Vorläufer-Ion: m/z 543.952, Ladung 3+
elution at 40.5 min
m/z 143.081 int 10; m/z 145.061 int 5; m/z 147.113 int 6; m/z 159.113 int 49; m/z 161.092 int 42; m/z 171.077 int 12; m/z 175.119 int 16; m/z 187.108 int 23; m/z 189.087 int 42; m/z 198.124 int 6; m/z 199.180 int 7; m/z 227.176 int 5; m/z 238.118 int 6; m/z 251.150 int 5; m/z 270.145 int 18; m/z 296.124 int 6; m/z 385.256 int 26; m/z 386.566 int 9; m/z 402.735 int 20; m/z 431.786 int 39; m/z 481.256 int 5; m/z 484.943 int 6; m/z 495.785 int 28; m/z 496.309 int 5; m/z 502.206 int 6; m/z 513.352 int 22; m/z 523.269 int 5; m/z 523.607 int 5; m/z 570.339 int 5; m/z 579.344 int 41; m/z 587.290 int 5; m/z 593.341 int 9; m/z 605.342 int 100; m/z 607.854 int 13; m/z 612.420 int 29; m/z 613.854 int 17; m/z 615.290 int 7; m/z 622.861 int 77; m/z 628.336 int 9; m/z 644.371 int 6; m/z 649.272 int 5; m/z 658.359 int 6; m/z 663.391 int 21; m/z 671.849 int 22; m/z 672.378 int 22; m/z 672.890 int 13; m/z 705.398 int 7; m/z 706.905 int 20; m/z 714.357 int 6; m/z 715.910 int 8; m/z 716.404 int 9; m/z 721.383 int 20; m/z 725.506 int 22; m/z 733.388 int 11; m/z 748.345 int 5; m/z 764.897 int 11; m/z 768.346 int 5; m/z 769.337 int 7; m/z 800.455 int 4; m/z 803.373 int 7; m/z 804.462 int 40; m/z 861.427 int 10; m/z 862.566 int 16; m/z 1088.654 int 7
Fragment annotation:
ion	m/z
internal SV-CO	159.113
a2	161.092
b2-H2O	171.077
y1	175.119
internal SV	187.108
b2	189.087
internal HL	251.150
b3-H2O	270.145
y3	385.256
y7(2+)	431.786
y12(3+)	481.256
y8(2+)	496.309
y4	513.352
y10-H3PO4(2+)	579.344
y5	612.420
y11-H3PO4(2+)	622.861
y10(2+)	628.336
y11(2+)	671.849
y13-H3PO4(2+)	715.910
y12(2+)	721.383
y6	725.506
y13(2+)	764.897
y7	862.566
y9	1088.654
Sequence: TSVSS[Phospho]PEHLVKPLR 99%
Chemical formula: C68H117N20O24P | Theoretical neutral mass: 1628.8287 Da | Explained intensity: 54% | Cleavages seen: 12 of 13 | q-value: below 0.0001 | Taxon: Mus musculus | Measured neutral mass: 1628.834 Da | Stretches of unproven order: P12-L13

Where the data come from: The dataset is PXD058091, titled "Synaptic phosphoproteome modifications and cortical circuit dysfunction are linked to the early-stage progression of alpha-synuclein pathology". organism=Mus musculus. Sample details: strain: C57; material: sensorimotor cortex homogenate; treatment: monomeric alpha-synuclein (control); time: 3 months post-injection; extract: phosphopeptide enrichment (PolyMAC). The enzyme used for digestion was trypsin. Acquired on Orbitrap Fusion Lumos with HCD.